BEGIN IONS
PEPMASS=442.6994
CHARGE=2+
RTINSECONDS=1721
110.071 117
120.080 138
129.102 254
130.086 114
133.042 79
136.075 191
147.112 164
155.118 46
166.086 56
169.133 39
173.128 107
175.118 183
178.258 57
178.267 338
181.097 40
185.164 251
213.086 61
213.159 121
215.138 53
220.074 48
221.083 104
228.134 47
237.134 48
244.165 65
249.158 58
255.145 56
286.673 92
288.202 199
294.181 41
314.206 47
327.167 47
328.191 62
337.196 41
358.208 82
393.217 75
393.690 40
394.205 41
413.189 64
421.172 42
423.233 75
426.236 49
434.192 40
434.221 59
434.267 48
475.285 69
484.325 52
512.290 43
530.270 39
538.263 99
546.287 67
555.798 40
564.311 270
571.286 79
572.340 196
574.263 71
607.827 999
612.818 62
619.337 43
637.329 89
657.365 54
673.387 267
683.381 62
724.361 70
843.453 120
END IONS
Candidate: C[+57.0215]SVDFTR (90%)
Monoisotopic mass: 883.3858 Da; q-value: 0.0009; Measured neutral mass: 883.384 Da
Ions assigned: [(175.118, "y1"), (120.080, "imm F"), (538.263, "y4"), (637.329, "y5"), (133.042, "a1"), (423.233, "y3"), (724.361, "y6"), (220.074, "a2")]

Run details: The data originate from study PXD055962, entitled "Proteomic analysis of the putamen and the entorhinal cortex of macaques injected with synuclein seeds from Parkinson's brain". The proteins underwent trypsin digestion. The instrument was Orbitrap Fusion Lumos, and the fragmentation method was HCD.